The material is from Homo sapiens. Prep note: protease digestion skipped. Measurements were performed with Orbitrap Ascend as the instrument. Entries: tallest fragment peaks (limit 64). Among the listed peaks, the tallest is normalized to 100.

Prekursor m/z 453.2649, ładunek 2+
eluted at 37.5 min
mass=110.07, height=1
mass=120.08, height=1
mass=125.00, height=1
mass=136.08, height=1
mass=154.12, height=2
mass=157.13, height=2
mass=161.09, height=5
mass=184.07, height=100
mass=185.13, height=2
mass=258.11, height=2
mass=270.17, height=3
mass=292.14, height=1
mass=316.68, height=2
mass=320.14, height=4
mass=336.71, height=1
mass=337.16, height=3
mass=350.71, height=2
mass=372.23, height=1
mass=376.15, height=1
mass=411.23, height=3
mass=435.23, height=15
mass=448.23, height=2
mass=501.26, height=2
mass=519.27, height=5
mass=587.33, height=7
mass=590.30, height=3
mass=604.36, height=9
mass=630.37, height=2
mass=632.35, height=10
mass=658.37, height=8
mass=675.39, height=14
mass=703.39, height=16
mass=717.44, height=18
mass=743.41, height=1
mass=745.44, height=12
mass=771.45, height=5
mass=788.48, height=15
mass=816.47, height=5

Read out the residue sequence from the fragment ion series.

Precursor (2+) at m/z 453.2649: neutral mass 904.515 Da.

b series read N-terminus first; origin at a proton (1.007):
b 320.14: +319.13 = an unresolved gap
b 448.23: +128.09 = K
b 519.27: +71.04 = A
b 632.35: +113.08 = L/I
b 745.44: +113.09 = L/I
b 816.47: +71.03 = A
Subtracting water and the last b ion from MH+: 71.04 = A

Result: (319.13 Da)KALLAA, incomplete where a mass is shown. Leu and Ile weigh the same, so both are written L.

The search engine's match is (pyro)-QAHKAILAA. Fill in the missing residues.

319.13 = (pyro)-QAH (calculated 319.128)
Its calculated mass is 904.513 Da, and the precursor gives 904.515.

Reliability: probable
Not ruled out: NRTFLLAA, outside chance
Assignments (first sequence): 110.07 = immonium H; 161.09 = y2; 292.14 = a3; 316.68 = b6^2; 320.14 = b3; 448.23 = b4; 501.26 = b5-H2O; 519.27 = b5; 604.36 = a6; 632.35 = b6; 717.44 = a7; 745.44 = b7; 788.48 = a8; 816.47 = b8